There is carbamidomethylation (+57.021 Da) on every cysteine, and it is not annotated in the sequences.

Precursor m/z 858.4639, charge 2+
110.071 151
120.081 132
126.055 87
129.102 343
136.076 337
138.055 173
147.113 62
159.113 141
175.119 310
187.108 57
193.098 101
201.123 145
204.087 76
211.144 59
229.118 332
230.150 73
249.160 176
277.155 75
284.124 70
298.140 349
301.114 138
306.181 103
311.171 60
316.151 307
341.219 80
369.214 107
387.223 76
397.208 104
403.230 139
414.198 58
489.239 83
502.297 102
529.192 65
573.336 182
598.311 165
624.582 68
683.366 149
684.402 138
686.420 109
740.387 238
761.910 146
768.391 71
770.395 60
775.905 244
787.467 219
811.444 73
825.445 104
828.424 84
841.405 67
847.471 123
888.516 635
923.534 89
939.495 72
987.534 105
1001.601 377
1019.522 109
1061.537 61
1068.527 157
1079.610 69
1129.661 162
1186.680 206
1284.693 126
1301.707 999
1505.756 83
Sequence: IDSVN(deam)GQITTIAVLDR [99%]
Chemical formula: C73H126N20O27; Calculated mass: 1714.9101 Da; Error: +1.8 ppm; Share of listed intensity explained: 51%; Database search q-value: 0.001; Source protein: Cadherin-2 (CDH2, P19534); Taxon: Bos taurus; Neutral mass: 1714.913 Da
Identified fragments:
110.071 151 ?
120.081 132 ?
126.055 87 ?
129.102 343 ?
136.076 337 ?
138.055 173 ?
147.113 62 ?
159.113 141 internal SV-CO
175.119 310 y1
187.108 57 internal SV
193.098 101 ?
201.123 145 a2
204.087 76 ?
211.144 59 ?
229.118 332 b2
230.150 73 ?
249.160 176 ?
277.155 75 ?
284.124 70 ?
298.140 349 b3-H2O
301.114 138 internal N(deam)GQ
306.181 103 ?
311.171 60 ?
316.151 307 b3
341.219 80 ?
369.214 107 ?
387.223 76 internal TTIA
397.208 104 b4-H2O
403.230 139 y3
414.198 58 internal N(deam)GQI
489.239 83 ?
502.297 102 y4
529.192 65 ?
573.336 182 y5
598.311 165 ?
624.582 68 ?
683.366 149 ?
684.402 138 ?
686.420 109 y6
740.387 238 ?
761.910 146 ?
768.391 71 ?
770.395 60 ?
775.905 244 ?
787.467 219 y7
811.444 73 ?
825.445 104 ?
828.424 84 ?
841.405 67 ?
847.471 123 ?
888.516 635 y8
923.534 89 ?
939.495 72 ?
987.534 105 ?
1001.601 377 y9
1019.522 109 ?
1061.537 61 ?
1068.527 157 ?
1079.610 69 ?
1129.661 162 y10
1186.680 206 y11
1284.693 126 ?
1301.707 999 y12
1505.756 83 ?

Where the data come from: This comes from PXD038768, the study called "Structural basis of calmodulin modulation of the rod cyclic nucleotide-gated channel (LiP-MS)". The sample was prepared from Bos taurus. The sample: material: rod outer segment membranes. Digestion: trypsin. Spectra were recorded on Orbitrap Exploris 480 using HCD fragmentation.